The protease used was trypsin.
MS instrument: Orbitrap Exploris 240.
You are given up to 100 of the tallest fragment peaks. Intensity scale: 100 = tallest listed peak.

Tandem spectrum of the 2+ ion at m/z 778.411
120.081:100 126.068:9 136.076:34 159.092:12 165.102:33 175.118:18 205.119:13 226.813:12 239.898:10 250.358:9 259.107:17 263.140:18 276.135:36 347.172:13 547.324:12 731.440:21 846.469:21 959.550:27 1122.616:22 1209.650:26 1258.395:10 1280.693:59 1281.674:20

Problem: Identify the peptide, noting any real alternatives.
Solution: FQASYLDALSTAIR
Match confidence: firm, 99%
Other contenders: none

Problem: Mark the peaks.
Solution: y1 (175.118), y5 (547.324), y7 (731.440), y8 (846.469), y9 (959.550), y10 (1122.616), y11 (1209.650), y12 (1280.693), b2 (276.135), b3 (347.172), b2-NH3 (259.107), imm F (120.081), imm Y (136.076)

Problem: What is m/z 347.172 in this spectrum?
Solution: That peak, m/z 347.172, is b3: the first 3 residues (FQA), charge 1+.